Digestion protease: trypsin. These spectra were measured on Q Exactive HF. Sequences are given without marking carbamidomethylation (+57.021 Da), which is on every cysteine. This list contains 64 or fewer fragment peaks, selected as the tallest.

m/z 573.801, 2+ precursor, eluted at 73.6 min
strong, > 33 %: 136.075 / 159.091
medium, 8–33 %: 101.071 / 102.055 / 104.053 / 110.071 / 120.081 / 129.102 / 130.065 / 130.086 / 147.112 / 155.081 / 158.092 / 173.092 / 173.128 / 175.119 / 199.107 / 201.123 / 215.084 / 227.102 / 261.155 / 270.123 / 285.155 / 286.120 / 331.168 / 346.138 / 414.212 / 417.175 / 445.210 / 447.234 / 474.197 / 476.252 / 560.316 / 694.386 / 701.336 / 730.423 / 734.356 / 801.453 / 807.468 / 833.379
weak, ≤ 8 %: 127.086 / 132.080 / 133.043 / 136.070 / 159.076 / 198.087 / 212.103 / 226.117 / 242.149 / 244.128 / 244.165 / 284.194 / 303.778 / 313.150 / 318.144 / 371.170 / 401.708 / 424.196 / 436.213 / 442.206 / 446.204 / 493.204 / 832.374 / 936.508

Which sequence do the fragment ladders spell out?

The precursor is at m/z 573.801, its charge is 2+, and its neutral mass is 1145.587 Da.

Reading the y ions from the C-terminus, with water plus a proton (19.018) as the start:
y1 147.112: +128.094 = K
y2 261.155: +114.043 = N
y3 447.234: +186.079 = W
y4 560.316: +113.082 = L/I
y6 730.423: +170.107 = possibly A + V, or G + L/I (order not shown)
y7 801.453: +71.030 = A
Delta mass, final y ion to intact peptide (MH+): 345.14 = a gap, left open

b series (read from the N-terminus; start 1.007, a proton):
b(n) 346.138: +345.131 = a gap, left open
b(n) 417.175: +71.037 = A
b(n) 474.197: +57.022 = G

Across the two ladders, b 474.197 to the complement of y 560.316: 113.09 = L/I

Combined: [gap 345.131]AGLLWNK. These steps give only the mass of each gap. I and L are not distinguished.

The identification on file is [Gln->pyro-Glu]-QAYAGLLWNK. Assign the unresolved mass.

345.131 Da is [Gln->pyro-Glu]-QAY, whose residues add up to 345.132.
Whole peptide: calculated 1145.587 Da, measured 1145.587.

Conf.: confident
Peak annotations: immonium Q at 101.071, y1-H2O at 129.102, y1-NH3 at 130.086, immonium Y at 136.075, y1 at 147.112, a2 at 155.081, immonium W at 159.091, int. AGL at 242.149, y2-NH3 at 244.128, y2 at 261.155, int. GLL at 284.194, a3 at 318.144, b3 at 346.138, int. LWN at 414.212, b4 at 417.175, a5 at 446.204, y3 at 447.234, b5 at 474.197, y4 at 560.316, y6 at 730.423, y7 at 801.453